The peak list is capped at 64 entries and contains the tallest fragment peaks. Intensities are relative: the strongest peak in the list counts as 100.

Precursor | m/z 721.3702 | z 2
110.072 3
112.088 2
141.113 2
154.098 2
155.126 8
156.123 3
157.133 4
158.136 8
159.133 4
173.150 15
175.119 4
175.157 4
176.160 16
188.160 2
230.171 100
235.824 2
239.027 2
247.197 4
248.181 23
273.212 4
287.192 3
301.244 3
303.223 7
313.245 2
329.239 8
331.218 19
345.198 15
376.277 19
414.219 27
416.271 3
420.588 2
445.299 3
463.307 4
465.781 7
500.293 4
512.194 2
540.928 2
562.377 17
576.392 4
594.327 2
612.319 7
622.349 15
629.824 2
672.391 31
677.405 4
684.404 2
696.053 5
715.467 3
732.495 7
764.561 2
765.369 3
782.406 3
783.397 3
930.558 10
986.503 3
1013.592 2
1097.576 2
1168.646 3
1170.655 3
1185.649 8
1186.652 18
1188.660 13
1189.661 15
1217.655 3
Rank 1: [TMT6plex]-DS[Phospho]PRDVSK[TMT6plex] (prob. 90%)
Molecular formula: C52[13C]8H103N14[15N]2O22P | Theoretical neutral mass: 1440.7380 Da | Precursor mass error: -8.4 ppm | Explained intensity: 47% | Bond coverage: 6 of 7 | Source protein: U2 snRNP-associated SURP motif-containing protein (U2SURP, O15042) | Residues: 973-980 | Species: Homo sapiens | Precursor neutral mass: 1440.726 Da
Assignments: immonium R-17 (112.088); tag ion (230.171); b1 (345.198); y1 (376.277); b2-98 (414.219); y2-18 (445.299); y2 (463.307); y6(2+) (465.781); y7-98(2+) (500.293); b2 (512.194); y3 (562.377); precursor-98(2+) (672.391); y4 (677.405); b5-98 (782.406); y6 (930.558)

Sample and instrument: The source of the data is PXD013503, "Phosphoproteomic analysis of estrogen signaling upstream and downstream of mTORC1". The sample originates from Homo sapiens. MS instrument: Q Exactive.